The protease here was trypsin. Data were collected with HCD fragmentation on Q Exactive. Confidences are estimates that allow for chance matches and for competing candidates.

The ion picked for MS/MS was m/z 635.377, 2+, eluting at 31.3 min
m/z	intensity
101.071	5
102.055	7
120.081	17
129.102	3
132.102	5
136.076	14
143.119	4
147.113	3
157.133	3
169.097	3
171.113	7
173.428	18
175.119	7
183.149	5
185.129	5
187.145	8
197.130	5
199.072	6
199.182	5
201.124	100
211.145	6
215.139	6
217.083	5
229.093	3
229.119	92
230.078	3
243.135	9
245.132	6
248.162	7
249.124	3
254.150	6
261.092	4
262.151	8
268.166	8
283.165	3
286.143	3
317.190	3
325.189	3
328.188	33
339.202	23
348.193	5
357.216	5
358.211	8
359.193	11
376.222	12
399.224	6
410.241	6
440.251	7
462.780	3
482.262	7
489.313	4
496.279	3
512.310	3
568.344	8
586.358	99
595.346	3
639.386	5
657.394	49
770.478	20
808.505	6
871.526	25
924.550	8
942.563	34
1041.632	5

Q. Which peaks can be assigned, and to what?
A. 147.113: y1 +K, 248.162: y2 +T, 376.222: y3 +Q, 586.358: y5 +PL, 657.394: y6 +A, 770.478: y7 +L, 871.526: y8 +T, 942.563: y9 +A, 1041.632: y10 +V, 229.119: b2 +DL, 328.188: b3 +V, 399.224: b4 +A, 129.102: y1-H2O, 358.211: y3-H2O, 359.193: y3-NH3, 568.344: y5-H2O, 639.386: y6-H2O, 924.550: y9-H2O, 462.780: y9-H2O++, 512.310: y10-H2O++, 482.262: b5-H2O, 595.346: b6-H2O, 201.124: a2, 143.119: int VA-CO, 157.133: int LA-CO, 169.097: int AP, 171.113: int VA, 183.149: int PL-CO, 185.129: int LA, 187.145: int TL-CO, 197.130: int TL-H2O, 211.145: int PL, 215.139: int TL, 339.202: int PLQ, 357.216: int ATLA, 410.241: int APLQ, 440.251: int PLQT, 101.071: imm(Q)

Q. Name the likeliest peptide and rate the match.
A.
#1 DLVATLAPLQTK [secure, 99%]

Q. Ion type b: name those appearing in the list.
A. b2, b3 and b4.

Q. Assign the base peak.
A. The annotation at m/z 201.124 is a2, which stands for the first 2 residues (DL), charge 1+, minus CO.

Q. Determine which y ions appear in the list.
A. y1, y2, y3, y5, y6, y7, y8, y9 and y10.

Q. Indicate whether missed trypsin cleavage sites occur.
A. No missed cleavages.